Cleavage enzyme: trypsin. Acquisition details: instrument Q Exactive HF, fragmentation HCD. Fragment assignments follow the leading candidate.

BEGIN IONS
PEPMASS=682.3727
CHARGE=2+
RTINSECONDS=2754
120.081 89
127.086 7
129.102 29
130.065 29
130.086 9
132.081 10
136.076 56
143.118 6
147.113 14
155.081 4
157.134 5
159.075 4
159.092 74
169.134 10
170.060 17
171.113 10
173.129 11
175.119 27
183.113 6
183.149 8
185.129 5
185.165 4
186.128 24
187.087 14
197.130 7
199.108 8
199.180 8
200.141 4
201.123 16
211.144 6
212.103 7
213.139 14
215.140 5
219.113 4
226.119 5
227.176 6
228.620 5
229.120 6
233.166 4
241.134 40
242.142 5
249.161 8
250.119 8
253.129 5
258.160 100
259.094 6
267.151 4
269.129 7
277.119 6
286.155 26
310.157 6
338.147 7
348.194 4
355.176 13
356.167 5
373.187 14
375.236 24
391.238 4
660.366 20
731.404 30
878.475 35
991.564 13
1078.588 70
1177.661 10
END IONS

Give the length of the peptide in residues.
Residues: 12.

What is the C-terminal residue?
R, arginine.

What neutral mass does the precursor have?
1362.731 Da; that is (m/z − 1.00728) times 2.

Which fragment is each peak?
175.119 is y1+ +R, 375.236 is y3+ +SI, 660.366 is y6+ +GLD, 731.404 is y7+ +A, 878.475 is y8+ +F, 991.564 is y9+ +L, 1078.588 is y10+ +S, 1177.661 is y11+ +V, 286.155 is b2+ +WV, 373.187 is b3+ +S, 355.176 is b3-H2O+, 258.160 is a2+, 143.118 is internal GL-CO, 171.113 is internal GL, 173.129 is internal SL-CO, 183.113 is internal SL-H2O, 201.123 is internal SL, 219.113 is internal FA, 229.120 is internal LD, 348.194 is internal SLF, 120.081 is F immonium, 159.092 is W immonium

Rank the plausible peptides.
1) WVSLFAGLDSIR: high

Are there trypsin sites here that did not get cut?
Zero.

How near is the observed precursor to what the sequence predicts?
Theoretical m/z 682.3721; mass error +0.9 ppm.

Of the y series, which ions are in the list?
y1, y3, y6, y7, y8, y9, y10 and y11.

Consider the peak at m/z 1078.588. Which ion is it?
The identity of the m/z 1078.588 peak is y10+: the last 10 residues (SLFAGLDSIR), charge 1+.